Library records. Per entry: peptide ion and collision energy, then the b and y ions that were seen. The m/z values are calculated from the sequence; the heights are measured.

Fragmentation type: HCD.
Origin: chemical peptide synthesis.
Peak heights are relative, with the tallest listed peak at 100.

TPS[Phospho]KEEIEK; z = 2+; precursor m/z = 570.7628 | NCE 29
m/z: 147.113 | I: 100 = y1,
m/z: 199.108 | I: 91 = b2,
m/z: 276.155 | I: 62 = y2,
m/z: 388.213 | I: 13 = y6^2+,
m/z: 389.239 | I: 36 = y3,
m/z: 471.713 | I: 30 = y7^2+,
m/z: 494.201 | I: 6 = b4,
m/z: 497.710 | I: 9 = b8^2+,
m/z: 518.282 | I: 40 = y4,
m/z: 520.239 | I: 77 = y8^2+,
m/z: 623.244 | I: 8 = b5,
m/z: 647.325 | I: 92 = y5,
m/z: 752.286 | I: 26 = b6,
m/z: 775.420 | I: 67 = y6,
m/z: 865.370 | I: 25 = b7,
m/z: 942.418 | I: 40 = y7,
m/z: 994.413 | I: 30 = b8

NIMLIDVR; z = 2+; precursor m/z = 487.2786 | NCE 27
m/z: 175.119 | I: 2 = y1,
m/z: 228.134 | I: 26 = b2,
m/z: 274.187 | I: 31 = y2,
m/z: 359.175 | I: 10 = b3,
m/z: 389.214 | I: 5 = y3,
m/z: 472.259 | I: 2 = b4,
m/z: 502.298 | I: 14 = y4,
m/z: 615.382 | I: 30 = y5,
m/z: 746.423 | I: 100 = y6

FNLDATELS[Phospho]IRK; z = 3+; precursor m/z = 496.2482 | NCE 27
m/z: 147.113 | I: 23 = y1,
m/z: 262.119 | I: 100 = b2,
m/z: 303.214 | I: 7 = y2,
m/z: 375.203 | I: 7 = b3,
m/z: 416.298 | I: 8 = y3,
m/z: 463.739 | I: 7 = y7^2+,
m/z: 556.771 | I: 9 = y9^2+,
m/z: 583.296 | I: 9 = y4,
m/z: 662.314 | I: 4 = b6,
m/z: 670.334 | I: 11 = y11^2+,
m/z: 696.380 | I: 7 = y5,
m/z: 926.471 | I: 6 = y7,
m/z: 997.508 | I: 5 = y8,
m/z: 1112.535 | I: 6 = y9

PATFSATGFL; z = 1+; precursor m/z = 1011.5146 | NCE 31
m/z: 169.097 | I: 30 = b2,
m/z: 270.145 | I: 100 = b3,
m/z: 417.213 | I: 39 = b4,
m/z: 504.245 | I: 27 = b5,
m/z: 575.282 | I: 22 = b6,
m/z: 595.309 | I: 13 = y6,
m/z: 676.330 | I: 25 = b7,
m/z: 733.352 | I: 22 = b8,
m/z: 880.420 | I: 19 = b9

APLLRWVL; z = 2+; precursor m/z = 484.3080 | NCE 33
m/z: 132.102 | I: 14 = y1,
m/z: 169.097 | I: 25 = b2,
m/z: 231.170 | I: 3 = y2,
m/z: 282.181 | I: 5 = b3,
m/z: 395.265 | I: 1 = b4,
m/z: 418.761 | I: 1 = b7^2+,
m/z: 448.789 | I: 42 = y7^2+,
m/z: 551.366 | I: 11 = b5,
m/z: 573.351 | I: 19 = y4,
m/z: 686.435 | I: 75 = y5,
m/z: 737.446 | I: 14 = b6,
m/z: 799.519 | I: 100 = y6,
m/z: 836.514 | I: 8 = b7,
m/z: 896.572 | I: 22 = y7

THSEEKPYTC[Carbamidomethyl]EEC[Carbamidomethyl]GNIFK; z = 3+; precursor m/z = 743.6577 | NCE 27
m/z: 147.113 | I: 8 = y1,
m/z: 239.114 | I: 68 = b2,
m/z: 294.181 | I: 17 = y2,
m/z: 326.146 | I: 7 = b3,
m/z: 407.265 | I: 2 = y3,
m/z: 455.188 | I: 1 = b4,
m/z: 486.725 | I: 3 = b8^2+,
m/z: 537.249 | I: 3 = b9^2+,
m/z: 578.330 | I: 3 = y5,
m/z: 578.742 | I: 3 = y9^2+,
m/z: 584.231 | I: 7 = b5,
m/z: 617.264 | I: 1 = b10^2+,
m/z: 681.785 | I: 4 = b11^2+,
m/z: 712.326 | I: 5 = b6,
m/z: 746.306 | I: 4 = b12^2+,
m/z: 759.324 | I: 12 = y12^2+,
m/z: 823.371 | I: 7 = y13^2+,
m/z: 826.322 | I: 1 = b13^2+,
m/z: 854.833 | I: 3 = b14^2+,
m/z: 867.403 | I: 7 = y7,
m/z: 887.892 | I: 6 = y14^2+,
m/z: 911.854 | I: 16 = b15^2+,
m/z: 952.414 | I: 9 = y15^2+,
m/z: 968.396 | I: 9 = b16^2+,
m/z: 972.442 | I: 1 = b8,
m/z: 995.930 | I: 100 = y16^2+,
m/z: 996.445 | I: 100 = y8,
m/z: 1041.930 | I: 1 = b17^2+,
m/z: 1073.490 | I: 1 = b9,
m/z: 1156.476 | I: 9 = y9,
m/z: 1257.524 | I: 9 = y10,
m/z: 1420.587 | I: 1 = y11,
m/z: 1517.640 | I: 19 = y12

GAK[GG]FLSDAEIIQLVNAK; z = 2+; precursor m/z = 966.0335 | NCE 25
m/z: 147.113 | I: 9 = y1,
m/z: 218.150 | I: 10 = y2,
m/z: 332.193 | I: 45 = y3,
m/z: 371.204 | I: 79 = b3,
m/z: 431.261 | I: 22 = y4,
m/z: 518.272 | I: 57 = b4,
m/z: 544.345 | I: 19 = y5,
m/z: 631.356 | I: 66 = b5,
m/z: 672.404 | I: 35 = y6,
m/z: 694.364 | I: 7 = b12^2+,
m/z: 707.401 | I: 8 = y13^2+,
m/z: 718.388 | I: 18 = b6,
m/z: 785.488 | I: 28 = y7,
m/z: 833.415 | I: 22 = b7,
m/z: 892.981 | I: 14 = b16^2+,
m/z: 898.572 | I: 23 = y8,
m/z: 902.004 | I: 35 = y15^2+,
m/z: 904.452 | I: 12 = b8,
m/z: 937.523 | I: 16 = y16^2+,
m/z: 1027.615 | I: 20 = y9,
m/z: 1033.495 | I: 16 = b9,
m/z: 1098.652 | I: 41 = y10,
m/z: 1146.579 | I: 25 = b10,
m/z: 1213.679 | I: 48 = y11,
m/z: 1259.663 | I: 24 = b11,
m/z: 1300.711 | I: 100 = y12,
m/z: 1413.795 | I: 65 = y13,
m/z: 1500.806 | I: 10 = b13,
m/z: 1560.863 | I: 51 = y14,
m/z: 1599.874 | I: 11 = b14